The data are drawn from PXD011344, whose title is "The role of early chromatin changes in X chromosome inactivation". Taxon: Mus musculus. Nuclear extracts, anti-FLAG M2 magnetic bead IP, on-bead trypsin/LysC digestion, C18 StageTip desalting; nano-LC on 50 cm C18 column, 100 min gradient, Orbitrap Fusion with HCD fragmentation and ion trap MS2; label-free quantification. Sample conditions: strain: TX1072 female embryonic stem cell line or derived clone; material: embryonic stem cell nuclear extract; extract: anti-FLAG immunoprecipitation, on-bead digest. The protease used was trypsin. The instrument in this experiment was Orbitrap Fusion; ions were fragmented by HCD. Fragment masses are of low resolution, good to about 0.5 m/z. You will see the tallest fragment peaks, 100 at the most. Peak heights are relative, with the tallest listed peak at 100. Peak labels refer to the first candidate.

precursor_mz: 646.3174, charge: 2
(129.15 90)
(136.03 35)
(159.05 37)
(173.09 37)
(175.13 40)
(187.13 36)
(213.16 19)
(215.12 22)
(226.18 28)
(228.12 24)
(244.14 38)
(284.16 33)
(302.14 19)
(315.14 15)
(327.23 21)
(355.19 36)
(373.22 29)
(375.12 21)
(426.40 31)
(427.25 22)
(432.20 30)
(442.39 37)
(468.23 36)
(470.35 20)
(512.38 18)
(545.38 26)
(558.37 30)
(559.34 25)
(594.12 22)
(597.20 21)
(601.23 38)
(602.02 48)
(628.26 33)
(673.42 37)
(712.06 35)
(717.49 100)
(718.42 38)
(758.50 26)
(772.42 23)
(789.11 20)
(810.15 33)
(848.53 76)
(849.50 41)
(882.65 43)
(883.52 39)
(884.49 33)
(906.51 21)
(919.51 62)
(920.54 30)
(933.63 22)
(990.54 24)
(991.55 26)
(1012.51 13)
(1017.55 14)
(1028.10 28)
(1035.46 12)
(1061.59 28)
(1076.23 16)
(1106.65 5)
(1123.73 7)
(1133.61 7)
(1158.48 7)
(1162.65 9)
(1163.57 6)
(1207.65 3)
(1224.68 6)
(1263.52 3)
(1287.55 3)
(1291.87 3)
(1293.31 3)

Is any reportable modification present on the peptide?
No.

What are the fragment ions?
175.13 y1 | 375.12 y3 | 432.20 y4 | 545.38 y5 | 717.49 y7 | 848.53 y8 | 919.51 y9 | 990.54 y10 | 1061.59 y11 | 1162.65 y12 | 302.14 b3 | 373.22 b4 | 228.12 y2-H2O | 213.16 b2-H2O | 284.16 b3-H2O | 355.19 b4-H2O | 426.40 b5-H2O | 718.42 y7 iso1 | 849.50 y8 iso1 | 920.54 y9 iso1 | 1163.57 y12 iso1

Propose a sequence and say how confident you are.
1) ETAAAMATLGEAR	very high, 99%

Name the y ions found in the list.
y1, y3, y4, y5, y7, y8, y9, y10, y11 and y12.